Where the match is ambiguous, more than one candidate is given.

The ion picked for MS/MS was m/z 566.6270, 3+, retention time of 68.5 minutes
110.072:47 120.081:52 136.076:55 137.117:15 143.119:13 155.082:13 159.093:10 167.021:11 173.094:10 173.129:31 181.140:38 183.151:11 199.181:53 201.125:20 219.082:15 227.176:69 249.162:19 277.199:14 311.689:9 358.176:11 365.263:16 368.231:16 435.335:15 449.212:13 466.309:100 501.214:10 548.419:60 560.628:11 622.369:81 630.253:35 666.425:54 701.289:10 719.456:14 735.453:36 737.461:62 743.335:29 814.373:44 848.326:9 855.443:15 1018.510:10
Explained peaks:
181.140 → y(1) +R[Label:13C(6)]
365.263 → y(3) +AL
466.309 → y(4) +T
666.425 → y(6) +TV
737.461 → y(7) +A
501.214 → b(4)
630.253 → b(5) +E
743.335 → b(6) +I
814.373 → b(7) +A
277.199 → y(2)-NH3
719.456 → y(7)-H2O
560.628 → precursor-H2O^3
155.082 → int(AT-H2O)
173.094 → int(AT)
173.129 → int(TV-CO)
201.125 → int(TV)
219.082 → int(AM[Oxidation])
110.072 → imm(H)
120.081 → imm(F)
Best candidate: FSHEEIAM[Oxidation]ATVTALR[Label:13C(6)]
Confidence: 99%
Mass error: +2.5 ppm
Backbone bonds with an ion: 9 of 14
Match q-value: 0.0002
Species: Homo sapiens

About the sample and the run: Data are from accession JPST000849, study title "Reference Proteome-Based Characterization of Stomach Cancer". The sample originates from Homo sapiens. Cleavage enzyme: trypsin. Setup: Q Exactive, HCD.